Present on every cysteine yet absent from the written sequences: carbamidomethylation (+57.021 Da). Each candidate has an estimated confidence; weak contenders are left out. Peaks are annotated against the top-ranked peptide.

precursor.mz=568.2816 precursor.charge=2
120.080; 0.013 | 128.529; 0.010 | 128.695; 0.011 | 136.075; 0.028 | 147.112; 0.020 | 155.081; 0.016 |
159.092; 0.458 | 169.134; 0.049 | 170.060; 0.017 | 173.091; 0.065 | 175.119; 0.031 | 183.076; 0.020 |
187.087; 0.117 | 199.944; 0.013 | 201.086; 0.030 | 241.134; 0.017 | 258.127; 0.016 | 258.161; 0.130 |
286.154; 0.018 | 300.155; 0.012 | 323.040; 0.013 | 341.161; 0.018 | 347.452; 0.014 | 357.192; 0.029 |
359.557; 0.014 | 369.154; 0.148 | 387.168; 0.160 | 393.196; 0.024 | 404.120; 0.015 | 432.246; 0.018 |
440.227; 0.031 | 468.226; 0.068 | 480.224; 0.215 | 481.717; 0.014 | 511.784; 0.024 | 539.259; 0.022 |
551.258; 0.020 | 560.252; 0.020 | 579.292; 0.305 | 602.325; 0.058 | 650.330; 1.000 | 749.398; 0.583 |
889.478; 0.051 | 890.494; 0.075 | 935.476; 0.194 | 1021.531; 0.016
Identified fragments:
- Imm-W, 159.092
- a2, 173.091
- y1, 175.119
- b2-18, 183.076
- b2, 201.086
- internal WV-28, 258.161
- internal WV, 286.154
- internal AWV, 357.192
- b3-18, 369.154
- b3, 387.168
- y3, 393.196
- b4-18, 468.226
- y4, 480.224
- b5-18, 539.259
- y5, 579.292
- y6, 650.330
- y7, 749.398
- y8, 935.476
Best hit: EAWVAVSSMR, probability 99%
Molecular formula: C49H78N14O15S | Error: -0.5 ppm | Explained intensity: 83% | Bonds covered: 7 of 9 | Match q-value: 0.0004 | Precursor neutral mass: 1134.549 Da

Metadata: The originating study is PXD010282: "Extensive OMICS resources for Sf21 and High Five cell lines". Species in the dataset: Spodoptera frugiperda and Trichoplusia ni. The sample: strain: High Five; material: cells; extract: tryptic peptides, high pH reversed-phase prefractionated; method: MaxQuant Andromeda peak list, HCD FTMS. Enzyme: trypsin. Note that fragments of known charge are reported as if singly charged.